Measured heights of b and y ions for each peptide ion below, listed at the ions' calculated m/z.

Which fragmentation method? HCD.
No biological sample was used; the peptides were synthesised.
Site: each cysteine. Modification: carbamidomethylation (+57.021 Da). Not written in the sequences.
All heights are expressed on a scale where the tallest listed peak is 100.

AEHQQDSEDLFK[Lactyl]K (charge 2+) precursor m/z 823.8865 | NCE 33
147.113; 41 "y_1" | 201.087; 10 "b_2" | 338.146; 69 "b_3" | 347.229; 100 "y_2"
466.204; 34 "b_4" | 494.297; 37 "y_3" | 520.699; 10 "b_9 2+" | 594.263; 14 "b_5"
607.381; 28 "y_4" | 709.290; 16 "b_6" | 722.408; 12 "y_5" | 723.847; 64 "y_11 2+"
796.322; 7 "b_7" | 851.451; 6 "y_6" | 925.365; 10 "b_8" | 938.483; 26 "y_7"
1040.392; 62 "b_9" | 1053.510; 33 "y_8" | 1153.476; 40 "b_10" | 1181.568; 30 "y_9"
1300.544; 44 "b_11" | 1309.627; 27 "y_10" | 1446.686; 4 "y_11" | 1500.660; 11 "b_12"

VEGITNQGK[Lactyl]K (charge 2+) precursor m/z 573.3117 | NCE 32
147.113; 39 "y_1" | 229.118; 80 "b_2" | 286.140; 63 "b_3" | 323.680; 1 "y_5 2+"
347.229; 14 "y_2" | 374.203; 7 "y_6 2+" | 399.224; 13 "b_4" | 404.250; 26 "y_3"
430.745; 1 "y_7 2+" | 459.256; 5 "y_8 2+" | 532.309; 10 "y_4" | 646.352; 34 "y_5"
742.373; 1 "b_7" | 747.400; 100 "y_6" | 799.394; 1 "b_8" | 860.484; 4 "y_7"
917.505; 86 "y_8" | 1046.548; 32 "y_9"

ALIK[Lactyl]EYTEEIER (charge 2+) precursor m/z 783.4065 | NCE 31
175.119; 100 "y_1" | 185.128; 40 "b_2" | 298.213; 3 "b_3" | 304.162; 14 "y_2"
417.246; 20 "y_3" | 470.225; 14 "y_7 2+" | 546.288; 10 "y_4" | 634.804; 10 "y_9 2+"
675.331; 9 "y_5" | 776.378; 24 "y_6" | 790.435; 5 "b_6" | 939.442; 43 "y_7"
1068.484; 70 "y_8" | 1149.567; 8 "b_9" | 1268.600; 66 "y_9" | 1381.685; 9 "y_10"

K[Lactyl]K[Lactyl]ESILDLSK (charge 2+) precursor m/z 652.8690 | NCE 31
147.113; 79 "y_1" | 234.145; 61 "y_2" | 347.229; 45 "y_3" | 401.239; 90 "b_2"
462.256; 37 "y_4" | 479.758; 1 "b_7 2+" | 530.282; 42 "b_3" | 575.340; 30 "y_5"
579.816; 5 "b_9 2+" | 617.314; 17 "b_4" | 688.424; 18 "y_6" | 730.398; 9 "b_5"
775.456; 54 "y_7" | 843.482; 11 "b_6" | 904.499; 100 "y_8" | 958.509; 16 "b_7"
1104.615; 28 "y_9"

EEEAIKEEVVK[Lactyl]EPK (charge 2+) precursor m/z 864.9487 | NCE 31
147.113; 55 "y_1" | 244.166; 100 "y_2" | 259.092; 15 "b_2" | 373.208; 7 "y_3"
388.135; 15 "b_3" | 459.172; 59 "b_4" | 572.256; 6 "b_5" | 573.324; 23 "y_4"
579.324; 2 "y_9 2+" | 671.385; 5 "y_11 2+" | 672.393; 24 "y_5" | 700.351; 7 "b_6"
771.461; 10 "y_6" | 800.427; 2 "y_13 2+" | 829.394; 13 "b_7" | 900.504; 14 "y_7"
958.436; 3 "b_8" | 1029.546; 64 "y_8" | 1156.573; 7 "b_10" | 1157.641; 13 "y_9"
1341.762; 2 "y_11" | 1485.732; 16 "b_12"

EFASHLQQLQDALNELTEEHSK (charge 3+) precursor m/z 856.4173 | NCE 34
147.113; 7 "y_1" | 234.145; 15 "y_2" | 277.118; 15 "b_2" | 348.155; 4 "b_3"
371.204; 40 "y_3" | 422.214; 4 "y_7 2+" | 471.227; 17 "b_8 2+" | 500.246; 28 "y_4"
527.769; 10 "b_9 2+" | 543.757; 6 "y_9 2+" | 572.246; 14 "b_5" | 591.799; 7 "b_10 2+"
600.299; 4 "y_10 2+" | 629.289; 32 "y_5" | 649.312; 21 "b_11 2+" | 684.831; 6 "b_12 2+"
685.330; 35 "b_6" | 730.337; 73 "y_6" | 813.389; 46 "b_7" | 843.421; 61 "y_7"
862.916; 6 "b_15 2+" | 941.448; 72 "b_8" | 972.463; 38 "y_8" | 1054.532; 50 "b_9"
1086.506; 100 "y_9" | 1182.590; 19 "b_10" | 1199.590; 39 "y_10" | 1270.627; 18 "y_11"
1297.617; 18 "b_11" | 1368.654; 30 "b_12" | 1385.654; 29 "y_12" | 1481.738; 6 "b_13"
1513.713; 9 "y_13"

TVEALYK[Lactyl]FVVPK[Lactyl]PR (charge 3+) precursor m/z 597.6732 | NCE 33
175.119; 8 "y_1" | 201.123; 14 "b_2" | 272.172; 5 "y_2" | 285.174; 21 "y_4 2+"
330.166; 4 "b_3" | 334.708; 2 "y_5 2+" | 401.203; 12 "b_4" | 439.237; 4 "b_7 2+"
514.287; 5 "b_5" | 569.341; 100 "y_4" | 668.409; 28 "y_5" | 677.350; 12 "b_6"
767.477; 24 "y_6" | 877.467; 6 "b_7" | 914.546; 19 "y_7" | 1114.662; 4 "y_8"

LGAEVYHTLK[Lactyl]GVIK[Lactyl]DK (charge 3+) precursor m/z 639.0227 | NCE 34
147.113; 30 "y_1" | 171.113; 87 "b_2" | 242.150; 27 "b_3" | 262.140; 36 "y_2"
371.193; 8 "b_4" | 436.219; 10 "b_8 2+" | 462.256; 85 "y_3" | 575.340; 48 "y_4"
641.872; 36 "y_10 2+" | 674.408; 10 "y_5" | 723.404; 23 "y_11 2+" | 731.430; 93 "y_6"
770.383; 4 "b_7" | 772.938; 24 "y_12 2+" | 837.459; 20 "y_13 2+" | 871.431; 17 "b_8"
872.978; 35 "y_14 2+" | 901.488; 100 "y_15 2+" | 931.546; 43 "y_7" | 984.515; 7 "b_9"
1044.630; 40 "y_8" | 1145.678; 63 "y_9" | 1241.652; 6 "b_11" | 1282.737; 39 "y_10"
1340.721; 16 "b_12" | 1445.800; 15 "y_11"

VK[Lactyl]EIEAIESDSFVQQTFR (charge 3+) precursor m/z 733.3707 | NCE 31
175.119; 100 "y_1" | 276.150; 6 "y_4 2+" | 300.192; 10 "b_2" | 322.187; 10 "y_2"
423.235; 10 "y_3" | 428.245; 24 "b_7 2+" | 429.234; 12 "b_3" | 492.766; 5 "b_8 2+"
536.282; 1 "b_9 2+" | 542.318; 14 "b_4" | 551.294; 18 "y_4" | 671.361; 3 "b_5"
679.352; 38 "y_5" | 742.398; 37 "b_6" | 778.421; 17 "y_6" | 828.897; 5 "y_14 2+"
855.482; 21 "b_7" | 885.439; 5 "y_15 2+" | 888.439; 5 "b_15 2+" | 925.489; 22 "y_7"
984.525; 4 "b_8" | 1012.521; 22 "y_8" | 1071.557; 10 "b_9" | 1186.584; 1 "b_10"
1214.580; 14 "y_10" | 1343.623; 8 "y_11" | 1420.684; 18 "b_12"